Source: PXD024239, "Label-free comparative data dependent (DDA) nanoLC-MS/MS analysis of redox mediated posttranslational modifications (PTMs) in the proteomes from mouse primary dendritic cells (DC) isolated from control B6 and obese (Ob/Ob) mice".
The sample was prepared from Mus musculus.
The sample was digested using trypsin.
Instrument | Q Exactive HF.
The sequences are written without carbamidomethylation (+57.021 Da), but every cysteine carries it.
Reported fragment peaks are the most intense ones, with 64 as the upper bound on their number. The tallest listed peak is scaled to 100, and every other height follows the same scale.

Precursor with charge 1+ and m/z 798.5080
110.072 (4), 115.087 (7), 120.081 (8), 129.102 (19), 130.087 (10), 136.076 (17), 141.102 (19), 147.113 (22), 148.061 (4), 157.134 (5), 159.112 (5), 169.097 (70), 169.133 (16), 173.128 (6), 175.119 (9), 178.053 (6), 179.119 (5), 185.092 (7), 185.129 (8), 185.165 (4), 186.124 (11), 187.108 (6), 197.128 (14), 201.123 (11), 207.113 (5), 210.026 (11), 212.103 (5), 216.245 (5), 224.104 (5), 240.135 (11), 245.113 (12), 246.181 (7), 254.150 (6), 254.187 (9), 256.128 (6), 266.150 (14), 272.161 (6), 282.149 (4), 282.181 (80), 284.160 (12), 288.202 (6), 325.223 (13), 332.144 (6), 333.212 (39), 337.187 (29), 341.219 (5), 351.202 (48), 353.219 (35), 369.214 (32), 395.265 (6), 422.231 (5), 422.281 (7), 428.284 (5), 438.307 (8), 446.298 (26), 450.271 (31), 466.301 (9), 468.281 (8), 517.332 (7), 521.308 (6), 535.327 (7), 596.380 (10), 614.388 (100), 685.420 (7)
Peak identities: 147.11 -> y1 | 246.18 -> y2 | 333.21 -> y3 | 446.30 -> y4 | 517.33 -> y5 | 614.39 -> y6 | 685.42 -> y7 | 185.13 -> b2 | 282.18 -> b3 | 353.22 -> b4 | 466.30 -> b5 | 129.10 -> y1-H2O | 428.28 -> y4-H2O | 596.38 -> y6-H2O | 535.33 -> b6-H2O | 157.13 -> a2 | 254.19 -> a3 | 325.22 -> a4 | 438.31 -> a5 | 240.14 -> int APA | 254.15 -> int ALS-H2O | 272.16 -> int ALS | 369.21 -> int PALS | 468.28 -> int PALSV
Top candidate: LAPALSVK [very high]
Modified residues: none; Elemental formula: C37H67N9O10; Theoretical neutral mass: 797.5011 Da; Error: -0.5 ppm; Cleavages seen: 7 of 7; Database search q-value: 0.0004; Protein match: Transaldolase (Taldo1, Q93092); Residues: 270-277; Measured neutral mass: 797.501 Da